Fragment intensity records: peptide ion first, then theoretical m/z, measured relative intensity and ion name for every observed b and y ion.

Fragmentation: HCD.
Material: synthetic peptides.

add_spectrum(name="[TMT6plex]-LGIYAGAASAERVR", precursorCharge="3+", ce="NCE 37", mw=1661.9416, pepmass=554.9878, mz_array=[175.1190, 215.6479, 274.1874, 280.1692, 315.6877, 343.2543, 359.2037, 394.7223, 400.2757, 430.2408, 458.7516, 494.2701, 513.3598, 559.3311, 575.8018, 630.3682, 632.3439, 660.8546, 676.4232, 695.3880, 717.4002, 744.9222, 747.4603, 788.4373, 804.4817, 859.4744, 875.5188, 916.4959, 946.5559, 987.5330, 1033.5880, 1150.5963, 1233.6677], intensity_array=[759, 509, 130, 20, 70, 200, 160, 180, 280, 90, 200, 140, 999, 70, 230, 100, 100, 500, 719, 370, 400, 190, 190, 140, 539, 40, 210, 110, 40, 60, 20, 40, 40], annotation=["y1", "y3^2", "y2", "y4^2", "y5^2", "b1", "y6^2", "y7^2", "b2", "y8^2", "y9^2", "y10^2", "b3", "y4", "y11^2", "y5", "y12^2", "y13^2", "b4", "b12^2", "y6", "b13^2", "b5", "y7", "b6", "y8", "b7", "y9", "b8", "y10", "b9", "y11", "b11"])

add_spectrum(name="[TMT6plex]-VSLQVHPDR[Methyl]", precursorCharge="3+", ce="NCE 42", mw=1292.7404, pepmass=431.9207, mz_array=[189.1346, 269.6403, 304.1616, 329.2386, 383.2037, 401.2143, 416.2707, 529.3547, 538.2732, 637.3416, 657.4133, 756.4817, 765.4002], intensity_array=[999, 70, 80, 360, 30, 879, 949, 609, 160, 60, 519, 30, 20], annotation=["y1", "y4^2", "y2", "b1", "y6^2", "y3", "b2", "b3", "y4", "y5", "b4", "b5", "y6"])

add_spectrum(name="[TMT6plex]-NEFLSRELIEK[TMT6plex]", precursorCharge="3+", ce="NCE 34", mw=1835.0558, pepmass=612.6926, mz_array=[309.7048, 344.2131, 376.2757, 473.2557, 488.7743, 505.3183, 508.8187, 552.3347, 553.2956, 608.8768, 609.8376, 618.4024, 620.3242, 666.3797, 682.4109, 730.9009, 731.4865, 733.4082, 746.9323, 820.4402, 860.5291], intensity_array=[60, 190, 559, 450, 430, 999, 90, 100, 330, 120, 220, 789, 450, 140, 549, 280, 240, 380, 220, 130, 270], annotation=["y3^2", "b1", "y1", "b2", "b6^2", "y2", "y6^2", "y7^2", "b7^2", "y8^2", "b8^2", "y3", "b3", "b9^2", "y9^2", "b10^2", "y4", "b4", "y10^2", "b5", "y5"])

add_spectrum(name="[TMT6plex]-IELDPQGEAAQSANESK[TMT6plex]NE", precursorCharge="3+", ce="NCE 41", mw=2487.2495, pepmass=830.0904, mz_array=[343.2543, 472.2969, 585.3809, 619.3613, 700.4079, 706.3933, 797.4606, 835.4359, 925.5192, 949.4788, 982.5406, 1020.5159, 1107.5480, 1111.5833, 1182.6204, 1253.6575], intensity_array=[80, 140, 110, 60, 999, 140, 40, 40, 80, 60, 40, 50, 60, 40, 20, 10], annotation=["b1", "b2", "b3", "y3", "b4", "y4", "b5", "y5", "b6", "y6", "b7", "y7", "y8", "b8", "b9", "b10"])

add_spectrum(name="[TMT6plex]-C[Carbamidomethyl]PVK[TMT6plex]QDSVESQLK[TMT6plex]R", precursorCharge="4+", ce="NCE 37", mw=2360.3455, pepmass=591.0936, mz_array=[175.1190, 390.2009, 430.7794, 472.2936, 536.3229, 544.8349, 586.3220, 588.3509, 592.6842, 593.8364, 637.3524, 645.8644, 658.0579, 686.8866, 709.8937, 729.7519, 751.4079, 794.9239, 858.9532, 986.5832, 1418.7800], intensity_array=[380, 529, 699, 200, 60, 60, 110, 629, 90, 669, 390, 130, 999, 250, 100, 509, 470, 90, 60, 70, 30], annotation=["y1", "b1", "y5^2", "b4^2", "b5^2", "y7^2", "b3", "y8^2", "y11^3", "b6^2", "b7^2", "y9^2", "y13^3", "b8^2", "y10^2", "b13^3", "b9^2", "b10^2", "b11^2", "y13^2", "y10"])

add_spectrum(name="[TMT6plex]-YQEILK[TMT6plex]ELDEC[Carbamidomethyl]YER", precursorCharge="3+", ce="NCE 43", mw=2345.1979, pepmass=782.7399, mz_array=[175.1190, 304.1616, 393.2336, 467.2249, 521.2921, 617.3840, 627.2555, 650.3347, 681.9053, 735.8585, 738.4473, 756.2981, 763.4188, 792.4005, 795.9608, 848.9425, 860.4821, 871.3251, 876.5028, 913.4638, 984.4091, 1113.4517], intensity_array=[999, 90, 529, 110, 400, 260, 340, 839, 250, 40, 40, 919, 340, 40, 360, 40, 100, 100, 240, 60, 130, 80], annotation=["y1", "y2", "b1", "y3", "b2", "b6^2", "y4", "b3", "b7^2", "y9^2", "b8^2", "y5", "b4", "y10^2", "b9^2", "y11^2", "b10^2", "y6", "b5", "y12^2", "y7", "y8"])